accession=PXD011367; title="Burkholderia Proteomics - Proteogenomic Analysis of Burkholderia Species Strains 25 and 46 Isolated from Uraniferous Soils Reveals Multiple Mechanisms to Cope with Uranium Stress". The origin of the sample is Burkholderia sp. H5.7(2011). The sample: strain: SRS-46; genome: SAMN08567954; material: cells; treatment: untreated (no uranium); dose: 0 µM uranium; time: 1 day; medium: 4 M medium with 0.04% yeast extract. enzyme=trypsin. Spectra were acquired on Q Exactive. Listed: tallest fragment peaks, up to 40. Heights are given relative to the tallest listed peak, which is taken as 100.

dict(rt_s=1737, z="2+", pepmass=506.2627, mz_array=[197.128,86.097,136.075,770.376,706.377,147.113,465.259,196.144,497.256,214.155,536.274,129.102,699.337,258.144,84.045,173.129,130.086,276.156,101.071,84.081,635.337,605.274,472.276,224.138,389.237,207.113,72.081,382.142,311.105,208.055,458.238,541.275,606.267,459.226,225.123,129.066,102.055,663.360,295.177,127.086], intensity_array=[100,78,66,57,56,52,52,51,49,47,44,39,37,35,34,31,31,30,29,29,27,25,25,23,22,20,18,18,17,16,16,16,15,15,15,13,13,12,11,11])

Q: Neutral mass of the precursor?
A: The calculation (m/z − 1.00728) × 2 returns 1010.511 Da.

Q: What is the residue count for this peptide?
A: It contains 8 residues.

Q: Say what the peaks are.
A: 147.113 [y1 +K]; 276.156 [y2 +E]; 389.237 [y3 +I]; 536.274 [y4 +M[Oxidation]]; 699.337 [y5 +Y]; 770.376 [y6 +A]; 129.102 [y1-H2O]; 130.086 [y1-NH3]; 258.144 [y2-H2O]; 472.276 [y4-CH4SO]; 635.337 [y5-CH4SO]; 706.377 [y6-CH4SO]; 224.138 [b2-H2O]; 225.123 [b2-NH3]; 295.177 [b3-H2O]; 458.238 [b4-H2O]; 459.226 [b4-NH3]; 605.274 [b5-H2O]; 101.071 [a1]; 214.155 [a2]; 497.256 [p-H2O(2+)]; 311.105 [int(YM[Oxidation])]; 382.142 [int(AYM[Oxidation])]; 84.045 [imm. E-H2O]; 84.081 [imm. K-NH3]; 86.097 [imm. L/I]; 102.055 [imm. E]; 136.075 [imm. Y]

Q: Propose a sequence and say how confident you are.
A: QLAYM[Oxidation]IEK
Probability correct: 99%

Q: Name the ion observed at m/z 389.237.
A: At m/z 389.237: y3, corresponding to the last 3 residues (IEK), charge 1+.

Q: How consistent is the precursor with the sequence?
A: The calculated m/z is 506.2626, so the error is +0.2 ppm.